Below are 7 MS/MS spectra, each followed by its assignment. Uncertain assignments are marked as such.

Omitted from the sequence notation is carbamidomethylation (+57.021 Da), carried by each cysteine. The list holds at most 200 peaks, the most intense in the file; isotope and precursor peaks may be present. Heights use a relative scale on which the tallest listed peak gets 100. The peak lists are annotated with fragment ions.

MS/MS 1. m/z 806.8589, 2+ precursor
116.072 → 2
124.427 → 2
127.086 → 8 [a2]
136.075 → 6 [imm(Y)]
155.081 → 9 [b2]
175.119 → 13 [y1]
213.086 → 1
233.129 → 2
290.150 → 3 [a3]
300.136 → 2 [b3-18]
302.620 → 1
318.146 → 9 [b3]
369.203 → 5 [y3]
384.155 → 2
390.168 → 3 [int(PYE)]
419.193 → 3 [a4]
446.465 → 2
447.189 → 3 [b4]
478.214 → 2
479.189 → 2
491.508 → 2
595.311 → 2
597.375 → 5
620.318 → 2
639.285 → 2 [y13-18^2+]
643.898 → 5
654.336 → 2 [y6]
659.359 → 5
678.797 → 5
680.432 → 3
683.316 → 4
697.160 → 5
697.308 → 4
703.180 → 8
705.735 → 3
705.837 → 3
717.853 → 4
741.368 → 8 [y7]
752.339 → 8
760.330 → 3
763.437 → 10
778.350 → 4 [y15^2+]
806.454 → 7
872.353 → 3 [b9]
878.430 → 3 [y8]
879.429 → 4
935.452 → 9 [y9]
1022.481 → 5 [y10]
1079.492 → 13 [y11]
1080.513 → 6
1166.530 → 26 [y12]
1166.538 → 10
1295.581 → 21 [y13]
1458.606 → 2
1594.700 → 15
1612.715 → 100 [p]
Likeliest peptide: GPYESGSGHSS[+27.9949]GLGHR
Certainty: moderate, 80%

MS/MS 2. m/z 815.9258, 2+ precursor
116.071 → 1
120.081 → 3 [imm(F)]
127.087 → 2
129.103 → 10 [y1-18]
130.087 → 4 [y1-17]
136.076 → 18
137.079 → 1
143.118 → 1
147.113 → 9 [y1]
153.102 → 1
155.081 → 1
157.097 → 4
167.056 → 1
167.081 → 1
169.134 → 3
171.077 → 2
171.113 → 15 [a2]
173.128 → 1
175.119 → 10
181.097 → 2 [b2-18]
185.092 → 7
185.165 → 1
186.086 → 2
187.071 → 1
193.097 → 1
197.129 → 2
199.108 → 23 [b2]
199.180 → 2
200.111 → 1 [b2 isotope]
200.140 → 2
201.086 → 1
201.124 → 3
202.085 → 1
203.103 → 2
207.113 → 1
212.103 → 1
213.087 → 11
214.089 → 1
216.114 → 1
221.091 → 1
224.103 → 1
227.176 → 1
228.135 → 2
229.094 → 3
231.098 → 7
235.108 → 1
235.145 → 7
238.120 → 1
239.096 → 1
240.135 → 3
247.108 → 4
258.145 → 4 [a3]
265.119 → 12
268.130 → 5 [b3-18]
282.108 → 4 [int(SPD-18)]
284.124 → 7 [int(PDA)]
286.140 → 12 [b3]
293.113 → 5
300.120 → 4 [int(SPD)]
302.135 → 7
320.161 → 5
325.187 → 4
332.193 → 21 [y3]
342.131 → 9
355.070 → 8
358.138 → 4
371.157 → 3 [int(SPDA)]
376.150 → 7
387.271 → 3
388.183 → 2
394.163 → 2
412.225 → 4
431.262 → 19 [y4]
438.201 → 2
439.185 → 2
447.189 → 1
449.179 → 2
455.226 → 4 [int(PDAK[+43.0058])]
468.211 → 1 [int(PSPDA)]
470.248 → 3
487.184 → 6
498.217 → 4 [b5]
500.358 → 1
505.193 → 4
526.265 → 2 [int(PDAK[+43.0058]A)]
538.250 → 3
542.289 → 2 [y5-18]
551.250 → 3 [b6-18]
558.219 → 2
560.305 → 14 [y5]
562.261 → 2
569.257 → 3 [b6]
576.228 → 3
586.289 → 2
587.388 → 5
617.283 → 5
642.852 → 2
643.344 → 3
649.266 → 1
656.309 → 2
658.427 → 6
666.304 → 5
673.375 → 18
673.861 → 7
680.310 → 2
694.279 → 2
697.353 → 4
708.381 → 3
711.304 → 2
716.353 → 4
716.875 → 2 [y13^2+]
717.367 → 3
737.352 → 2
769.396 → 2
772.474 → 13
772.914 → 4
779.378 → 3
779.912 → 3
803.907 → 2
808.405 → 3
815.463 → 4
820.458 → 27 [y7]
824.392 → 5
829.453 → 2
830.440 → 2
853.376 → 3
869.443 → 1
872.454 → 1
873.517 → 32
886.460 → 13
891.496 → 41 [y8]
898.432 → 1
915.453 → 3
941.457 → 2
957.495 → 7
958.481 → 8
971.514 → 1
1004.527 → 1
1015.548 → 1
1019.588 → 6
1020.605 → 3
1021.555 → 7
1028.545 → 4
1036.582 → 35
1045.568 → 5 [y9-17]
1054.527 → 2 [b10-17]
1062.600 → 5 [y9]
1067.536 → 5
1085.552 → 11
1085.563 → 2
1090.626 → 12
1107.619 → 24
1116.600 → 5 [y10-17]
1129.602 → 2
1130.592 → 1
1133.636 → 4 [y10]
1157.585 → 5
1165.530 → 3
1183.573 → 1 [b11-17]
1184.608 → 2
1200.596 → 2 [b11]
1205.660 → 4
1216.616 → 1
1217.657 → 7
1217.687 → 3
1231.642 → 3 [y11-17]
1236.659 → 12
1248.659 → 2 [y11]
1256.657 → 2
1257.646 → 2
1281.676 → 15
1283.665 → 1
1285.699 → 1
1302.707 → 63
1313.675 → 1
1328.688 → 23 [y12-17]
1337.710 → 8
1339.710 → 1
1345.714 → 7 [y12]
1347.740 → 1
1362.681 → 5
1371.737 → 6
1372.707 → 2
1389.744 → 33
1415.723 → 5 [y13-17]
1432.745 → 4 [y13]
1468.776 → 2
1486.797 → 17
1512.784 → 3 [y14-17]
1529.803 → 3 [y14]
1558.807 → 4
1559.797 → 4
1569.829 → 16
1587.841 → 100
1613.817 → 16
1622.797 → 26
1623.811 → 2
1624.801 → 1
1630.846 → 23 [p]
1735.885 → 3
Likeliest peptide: TPSPDAK[+43.0058]AFIEVGQK
Certainty: high, 90%

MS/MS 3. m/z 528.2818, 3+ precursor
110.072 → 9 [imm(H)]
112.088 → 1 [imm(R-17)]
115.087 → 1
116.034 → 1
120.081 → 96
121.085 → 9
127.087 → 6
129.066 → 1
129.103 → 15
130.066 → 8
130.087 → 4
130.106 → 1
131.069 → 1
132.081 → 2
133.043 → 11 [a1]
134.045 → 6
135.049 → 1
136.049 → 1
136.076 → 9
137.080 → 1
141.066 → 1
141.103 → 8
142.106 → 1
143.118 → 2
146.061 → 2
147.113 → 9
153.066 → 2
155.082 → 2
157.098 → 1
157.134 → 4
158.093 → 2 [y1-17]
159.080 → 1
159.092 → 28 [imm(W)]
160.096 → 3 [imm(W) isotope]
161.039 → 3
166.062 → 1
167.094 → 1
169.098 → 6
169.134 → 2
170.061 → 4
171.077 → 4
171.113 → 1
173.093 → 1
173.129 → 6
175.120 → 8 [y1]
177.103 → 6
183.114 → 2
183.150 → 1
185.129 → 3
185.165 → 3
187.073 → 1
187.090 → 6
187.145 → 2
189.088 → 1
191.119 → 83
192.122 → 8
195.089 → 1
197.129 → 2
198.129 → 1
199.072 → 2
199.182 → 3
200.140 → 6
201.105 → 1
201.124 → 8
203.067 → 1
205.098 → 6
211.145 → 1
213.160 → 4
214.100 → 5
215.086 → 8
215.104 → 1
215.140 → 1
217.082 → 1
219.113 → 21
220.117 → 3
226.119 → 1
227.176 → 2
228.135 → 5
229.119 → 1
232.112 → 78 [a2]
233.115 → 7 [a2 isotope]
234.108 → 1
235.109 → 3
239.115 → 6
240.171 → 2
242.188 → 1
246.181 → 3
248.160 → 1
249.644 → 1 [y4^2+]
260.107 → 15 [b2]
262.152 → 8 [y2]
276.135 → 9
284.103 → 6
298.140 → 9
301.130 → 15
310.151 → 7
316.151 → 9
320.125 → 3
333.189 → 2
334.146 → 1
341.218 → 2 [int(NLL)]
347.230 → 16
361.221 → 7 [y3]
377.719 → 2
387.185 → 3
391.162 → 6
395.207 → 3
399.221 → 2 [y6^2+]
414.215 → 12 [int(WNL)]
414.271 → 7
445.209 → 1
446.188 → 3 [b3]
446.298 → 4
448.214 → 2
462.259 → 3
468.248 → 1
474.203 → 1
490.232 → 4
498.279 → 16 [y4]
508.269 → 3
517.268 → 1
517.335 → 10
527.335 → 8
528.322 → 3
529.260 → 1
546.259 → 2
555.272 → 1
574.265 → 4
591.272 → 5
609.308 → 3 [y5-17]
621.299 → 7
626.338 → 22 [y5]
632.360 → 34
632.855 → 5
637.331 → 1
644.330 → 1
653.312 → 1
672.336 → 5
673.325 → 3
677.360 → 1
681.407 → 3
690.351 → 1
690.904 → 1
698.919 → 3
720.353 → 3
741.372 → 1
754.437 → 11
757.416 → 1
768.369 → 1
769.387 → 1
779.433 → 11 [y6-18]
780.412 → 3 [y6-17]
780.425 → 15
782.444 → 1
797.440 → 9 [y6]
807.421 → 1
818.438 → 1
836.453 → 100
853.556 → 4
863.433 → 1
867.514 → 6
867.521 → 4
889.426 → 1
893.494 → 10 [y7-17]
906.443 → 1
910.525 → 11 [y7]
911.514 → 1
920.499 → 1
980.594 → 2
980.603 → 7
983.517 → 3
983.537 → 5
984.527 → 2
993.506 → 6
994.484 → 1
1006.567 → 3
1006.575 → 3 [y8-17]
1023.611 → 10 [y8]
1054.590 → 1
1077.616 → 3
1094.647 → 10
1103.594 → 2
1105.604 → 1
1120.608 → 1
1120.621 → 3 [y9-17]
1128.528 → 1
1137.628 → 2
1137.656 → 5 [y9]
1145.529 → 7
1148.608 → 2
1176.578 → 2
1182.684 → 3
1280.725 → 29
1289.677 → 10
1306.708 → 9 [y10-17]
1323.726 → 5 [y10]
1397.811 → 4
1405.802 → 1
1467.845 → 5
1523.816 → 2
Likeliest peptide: CVWNLLK[+43.0058]QHVSR
Certainty: high, 90%

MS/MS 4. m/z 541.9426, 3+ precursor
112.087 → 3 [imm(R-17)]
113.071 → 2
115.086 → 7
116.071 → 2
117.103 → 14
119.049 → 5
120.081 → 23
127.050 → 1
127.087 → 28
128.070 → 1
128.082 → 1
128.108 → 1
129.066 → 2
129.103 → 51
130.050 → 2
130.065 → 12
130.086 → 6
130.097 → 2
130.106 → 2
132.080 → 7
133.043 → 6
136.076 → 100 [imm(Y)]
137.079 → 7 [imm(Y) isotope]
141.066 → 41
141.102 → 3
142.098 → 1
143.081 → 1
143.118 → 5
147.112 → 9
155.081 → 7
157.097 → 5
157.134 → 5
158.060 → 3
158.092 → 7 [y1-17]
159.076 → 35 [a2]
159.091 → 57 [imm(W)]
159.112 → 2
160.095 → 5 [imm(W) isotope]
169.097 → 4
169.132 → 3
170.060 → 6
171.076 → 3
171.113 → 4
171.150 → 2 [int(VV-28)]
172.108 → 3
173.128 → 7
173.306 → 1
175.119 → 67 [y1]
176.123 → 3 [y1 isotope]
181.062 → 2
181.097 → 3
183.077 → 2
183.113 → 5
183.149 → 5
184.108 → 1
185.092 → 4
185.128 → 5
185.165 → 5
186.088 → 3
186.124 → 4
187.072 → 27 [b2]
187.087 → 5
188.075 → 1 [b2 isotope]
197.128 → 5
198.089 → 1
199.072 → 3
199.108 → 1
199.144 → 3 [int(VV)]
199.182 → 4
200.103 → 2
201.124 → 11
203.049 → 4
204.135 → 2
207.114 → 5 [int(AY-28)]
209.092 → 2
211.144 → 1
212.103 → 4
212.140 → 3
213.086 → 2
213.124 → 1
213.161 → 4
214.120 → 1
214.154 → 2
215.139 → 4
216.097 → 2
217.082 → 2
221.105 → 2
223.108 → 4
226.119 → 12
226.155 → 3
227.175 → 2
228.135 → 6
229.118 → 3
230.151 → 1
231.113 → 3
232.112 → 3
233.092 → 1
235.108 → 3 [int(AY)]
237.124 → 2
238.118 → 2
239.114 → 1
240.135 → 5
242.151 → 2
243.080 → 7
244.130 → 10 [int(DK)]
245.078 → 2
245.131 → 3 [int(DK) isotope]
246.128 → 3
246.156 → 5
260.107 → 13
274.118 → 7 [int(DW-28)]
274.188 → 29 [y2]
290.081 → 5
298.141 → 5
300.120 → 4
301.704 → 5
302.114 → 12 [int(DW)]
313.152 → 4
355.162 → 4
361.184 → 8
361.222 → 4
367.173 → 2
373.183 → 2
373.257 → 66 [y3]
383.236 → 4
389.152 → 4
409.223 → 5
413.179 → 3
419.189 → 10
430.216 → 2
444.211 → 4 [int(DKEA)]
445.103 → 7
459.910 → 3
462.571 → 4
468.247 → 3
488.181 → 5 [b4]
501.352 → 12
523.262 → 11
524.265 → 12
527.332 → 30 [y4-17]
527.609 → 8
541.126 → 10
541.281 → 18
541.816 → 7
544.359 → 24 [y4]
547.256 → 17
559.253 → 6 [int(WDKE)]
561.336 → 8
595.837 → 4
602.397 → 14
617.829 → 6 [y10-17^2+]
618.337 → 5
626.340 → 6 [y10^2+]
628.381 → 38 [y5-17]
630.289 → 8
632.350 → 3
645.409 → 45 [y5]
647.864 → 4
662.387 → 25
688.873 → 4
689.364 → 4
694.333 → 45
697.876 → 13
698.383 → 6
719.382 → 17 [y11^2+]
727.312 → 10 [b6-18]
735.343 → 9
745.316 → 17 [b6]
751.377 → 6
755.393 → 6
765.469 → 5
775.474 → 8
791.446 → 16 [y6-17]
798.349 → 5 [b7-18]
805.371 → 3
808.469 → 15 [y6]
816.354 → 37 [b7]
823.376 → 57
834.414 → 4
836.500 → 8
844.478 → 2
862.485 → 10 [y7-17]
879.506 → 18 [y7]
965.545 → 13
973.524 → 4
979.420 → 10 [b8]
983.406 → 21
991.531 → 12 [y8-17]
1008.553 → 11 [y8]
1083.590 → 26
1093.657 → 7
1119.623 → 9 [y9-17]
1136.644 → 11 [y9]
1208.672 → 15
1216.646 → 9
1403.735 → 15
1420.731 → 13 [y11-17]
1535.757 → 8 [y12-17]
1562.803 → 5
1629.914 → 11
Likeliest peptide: ADWDKEAYTK[+43.0058]VVR
Certainty: high, 90%

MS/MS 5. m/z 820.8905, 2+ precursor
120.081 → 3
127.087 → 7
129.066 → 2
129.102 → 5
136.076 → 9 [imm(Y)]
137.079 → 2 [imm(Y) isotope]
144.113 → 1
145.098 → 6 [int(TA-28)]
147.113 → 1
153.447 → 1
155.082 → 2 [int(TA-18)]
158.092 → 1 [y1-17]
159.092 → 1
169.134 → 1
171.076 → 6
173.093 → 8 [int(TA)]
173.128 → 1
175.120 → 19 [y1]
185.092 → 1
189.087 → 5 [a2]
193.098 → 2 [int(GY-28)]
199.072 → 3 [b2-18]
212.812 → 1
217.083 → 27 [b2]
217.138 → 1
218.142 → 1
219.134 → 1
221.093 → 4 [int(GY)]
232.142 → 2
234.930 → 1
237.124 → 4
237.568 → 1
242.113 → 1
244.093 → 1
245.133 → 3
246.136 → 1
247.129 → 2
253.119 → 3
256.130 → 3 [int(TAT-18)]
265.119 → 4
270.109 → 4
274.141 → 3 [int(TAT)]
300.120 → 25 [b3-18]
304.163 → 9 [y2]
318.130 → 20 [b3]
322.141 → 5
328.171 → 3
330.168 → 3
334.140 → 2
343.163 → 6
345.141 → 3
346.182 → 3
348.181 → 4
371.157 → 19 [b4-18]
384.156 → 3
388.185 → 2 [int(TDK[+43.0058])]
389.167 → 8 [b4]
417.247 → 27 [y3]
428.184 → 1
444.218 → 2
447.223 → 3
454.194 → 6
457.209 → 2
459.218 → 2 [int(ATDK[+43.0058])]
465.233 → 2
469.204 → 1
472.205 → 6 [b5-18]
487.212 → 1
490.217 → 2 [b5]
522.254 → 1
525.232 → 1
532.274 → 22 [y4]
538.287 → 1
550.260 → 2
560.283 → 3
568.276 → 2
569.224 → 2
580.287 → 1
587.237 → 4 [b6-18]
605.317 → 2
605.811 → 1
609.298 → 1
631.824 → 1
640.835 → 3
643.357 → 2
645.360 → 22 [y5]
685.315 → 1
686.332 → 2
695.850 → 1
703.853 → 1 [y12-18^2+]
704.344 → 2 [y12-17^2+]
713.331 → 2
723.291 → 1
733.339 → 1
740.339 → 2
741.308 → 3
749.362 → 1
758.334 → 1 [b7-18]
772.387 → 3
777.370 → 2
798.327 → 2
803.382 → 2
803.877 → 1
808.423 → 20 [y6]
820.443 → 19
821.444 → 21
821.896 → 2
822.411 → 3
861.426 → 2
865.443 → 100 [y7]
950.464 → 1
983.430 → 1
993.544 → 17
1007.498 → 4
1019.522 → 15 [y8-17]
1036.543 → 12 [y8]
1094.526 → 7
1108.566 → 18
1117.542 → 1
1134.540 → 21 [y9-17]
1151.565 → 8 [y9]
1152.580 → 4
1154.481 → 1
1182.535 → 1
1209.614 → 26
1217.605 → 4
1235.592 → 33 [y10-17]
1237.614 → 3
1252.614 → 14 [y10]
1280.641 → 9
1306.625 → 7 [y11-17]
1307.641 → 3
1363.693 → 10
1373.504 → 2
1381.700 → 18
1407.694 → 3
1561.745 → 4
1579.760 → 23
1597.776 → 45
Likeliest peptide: TDTATDK[+43.0058]GYLDIER
Certainty: high, 90%

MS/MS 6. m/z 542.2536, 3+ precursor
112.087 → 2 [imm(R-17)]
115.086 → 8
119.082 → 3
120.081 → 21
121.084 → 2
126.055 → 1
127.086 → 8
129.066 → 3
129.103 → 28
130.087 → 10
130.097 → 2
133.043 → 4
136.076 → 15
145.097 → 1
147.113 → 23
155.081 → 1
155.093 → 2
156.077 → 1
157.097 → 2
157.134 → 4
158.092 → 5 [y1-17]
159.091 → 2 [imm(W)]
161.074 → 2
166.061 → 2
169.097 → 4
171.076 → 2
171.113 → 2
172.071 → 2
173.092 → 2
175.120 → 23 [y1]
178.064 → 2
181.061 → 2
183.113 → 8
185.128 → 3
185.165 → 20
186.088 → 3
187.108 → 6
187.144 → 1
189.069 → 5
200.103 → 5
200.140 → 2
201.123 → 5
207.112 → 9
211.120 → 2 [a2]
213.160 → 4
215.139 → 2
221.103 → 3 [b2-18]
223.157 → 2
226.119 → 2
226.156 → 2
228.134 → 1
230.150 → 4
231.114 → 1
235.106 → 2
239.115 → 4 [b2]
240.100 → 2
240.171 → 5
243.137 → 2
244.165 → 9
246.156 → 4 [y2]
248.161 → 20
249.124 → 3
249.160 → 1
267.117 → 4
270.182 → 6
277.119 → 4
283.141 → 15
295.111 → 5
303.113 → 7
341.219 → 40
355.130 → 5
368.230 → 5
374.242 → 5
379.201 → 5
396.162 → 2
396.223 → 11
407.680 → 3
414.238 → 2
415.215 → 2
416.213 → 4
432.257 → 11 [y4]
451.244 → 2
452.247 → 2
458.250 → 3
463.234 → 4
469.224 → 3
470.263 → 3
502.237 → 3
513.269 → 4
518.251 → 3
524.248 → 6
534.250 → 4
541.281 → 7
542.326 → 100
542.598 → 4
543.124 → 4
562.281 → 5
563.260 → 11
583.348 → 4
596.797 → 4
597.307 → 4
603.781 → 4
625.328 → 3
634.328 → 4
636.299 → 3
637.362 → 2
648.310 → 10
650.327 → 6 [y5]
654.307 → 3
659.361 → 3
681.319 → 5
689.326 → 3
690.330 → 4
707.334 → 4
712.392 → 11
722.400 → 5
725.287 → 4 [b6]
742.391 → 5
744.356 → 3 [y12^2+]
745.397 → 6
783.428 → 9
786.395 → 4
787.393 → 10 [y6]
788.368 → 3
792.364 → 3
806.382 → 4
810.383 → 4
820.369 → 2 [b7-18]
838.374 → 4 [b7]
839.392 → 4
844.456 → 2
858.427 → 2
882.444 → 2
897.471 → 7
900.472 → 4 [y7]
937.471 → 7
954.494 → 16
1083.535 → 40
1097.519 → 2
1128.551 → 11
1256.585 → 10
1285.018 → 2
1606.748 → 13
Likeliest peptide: HTDNEQLHW[+31.9898]SVAR
Certainty: low, 40%

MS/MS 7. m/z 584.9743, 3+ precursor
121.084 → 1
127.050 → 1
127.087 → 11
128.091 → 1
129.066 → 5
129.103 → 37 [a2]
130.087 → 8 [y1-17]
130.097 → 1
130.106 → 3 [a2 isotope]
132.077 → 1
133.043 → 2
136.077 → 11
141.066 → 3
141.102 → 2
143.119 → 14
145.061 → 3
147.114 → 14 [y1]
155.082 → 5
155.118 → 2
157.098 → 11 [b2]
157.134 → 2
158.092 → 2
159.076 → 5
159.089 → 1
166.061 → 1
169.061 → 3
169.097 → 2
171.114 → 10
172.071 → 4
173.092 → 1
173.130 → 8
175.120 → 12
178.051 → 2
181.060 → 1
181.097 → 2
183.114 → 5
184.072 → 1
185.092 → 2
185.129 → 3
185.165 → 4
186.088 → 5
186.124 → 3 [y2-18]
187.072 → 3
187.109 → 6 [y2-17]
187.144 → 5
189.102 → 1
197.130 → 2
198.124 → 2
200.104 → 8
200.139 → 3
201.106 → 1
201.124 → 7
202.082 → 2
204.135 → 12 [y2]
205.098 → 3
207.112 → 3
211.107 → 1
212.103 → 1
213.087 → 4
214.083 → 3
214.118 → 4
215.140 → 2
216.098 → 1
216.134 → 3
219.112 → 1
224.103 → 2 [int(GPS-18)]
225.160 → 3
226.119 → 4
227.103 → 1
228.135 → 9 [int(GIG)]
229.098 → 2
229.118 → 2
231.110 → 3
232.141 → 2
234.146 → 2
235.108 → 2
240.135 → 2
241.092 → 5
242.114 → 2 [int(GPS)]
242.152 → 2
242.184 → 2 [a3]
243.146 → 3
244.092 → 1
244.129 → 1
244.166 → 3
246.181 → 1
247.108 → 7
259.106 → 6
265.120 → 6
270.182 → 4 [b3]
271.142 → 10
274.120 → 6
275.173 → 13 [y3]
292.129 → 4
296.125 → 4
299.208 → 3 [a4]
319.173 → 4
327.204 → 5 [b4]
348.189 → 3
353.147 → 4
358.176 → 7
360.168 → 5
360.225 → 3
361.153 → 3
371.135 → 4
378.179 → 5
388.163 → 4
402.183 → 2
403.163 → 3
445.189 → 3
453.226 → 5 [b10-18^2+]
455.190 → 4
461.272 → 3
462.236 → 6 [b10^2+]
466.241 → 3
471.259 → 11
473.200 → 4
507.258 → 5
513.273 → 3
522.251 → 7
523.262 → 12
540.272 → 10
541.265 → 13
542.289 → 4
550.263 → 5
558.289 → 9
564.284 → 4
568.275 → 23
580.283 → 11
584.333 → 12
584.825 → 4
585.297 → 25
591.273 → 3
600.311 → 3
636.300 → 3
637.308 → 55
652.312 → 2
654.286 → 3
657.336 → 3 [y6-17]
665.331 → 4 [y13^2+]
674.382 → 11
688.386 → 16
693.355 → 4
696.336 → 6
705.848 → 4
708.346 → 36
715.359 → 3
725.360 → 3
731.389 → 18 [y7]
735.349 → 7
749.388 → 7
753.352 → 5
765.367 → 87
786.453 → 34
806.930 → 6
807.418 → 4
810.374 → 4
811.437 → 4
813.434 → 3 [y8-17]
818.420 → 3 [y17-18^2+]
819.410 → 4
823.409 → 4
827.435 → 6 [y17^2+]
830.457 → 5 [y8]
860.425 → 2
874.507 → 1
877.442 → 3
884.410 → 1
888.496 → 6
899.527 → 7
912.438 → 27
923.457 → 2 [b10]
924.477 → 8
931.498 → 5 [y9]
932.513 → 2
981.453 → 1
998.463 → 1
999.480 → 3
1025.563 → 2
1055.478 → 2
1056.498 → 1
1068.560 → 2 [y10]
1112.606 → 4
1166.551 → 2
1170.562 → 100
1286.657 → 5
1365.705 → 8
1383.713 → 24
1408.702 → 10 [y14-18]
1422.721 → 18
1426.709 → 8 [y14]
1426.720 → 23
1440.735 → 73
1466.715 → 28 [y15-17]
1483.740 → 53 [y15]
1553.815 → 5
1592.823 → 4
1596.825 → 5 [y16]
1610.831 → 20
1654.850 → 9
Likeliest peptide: VGIGPSSSHTVGPMK[+43.0058]AGK
Certainty: moderate, 80%

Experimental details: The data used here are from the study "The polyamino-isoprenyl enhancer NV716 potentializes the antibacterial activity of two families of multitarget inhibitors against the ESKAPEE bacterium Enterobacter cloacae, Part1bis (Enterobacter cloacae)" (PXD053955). In terms of species, the sample is from Enterobacter cloacae. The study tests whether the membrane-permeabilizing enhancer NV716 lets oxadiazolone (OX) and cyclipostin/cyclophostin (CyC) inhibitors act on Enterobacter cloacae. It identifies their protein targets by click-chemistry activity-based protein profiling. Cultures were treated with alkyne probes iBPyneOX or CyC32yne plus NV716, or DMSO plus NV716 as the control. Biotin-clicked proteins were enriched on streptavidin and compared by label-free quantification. Peptides were produced with trypsin as the protease. Acquisition instrument: Q Exactive Plus. Processing: isotope clusters collapsed and converted to charge 1; other peaks left as measured.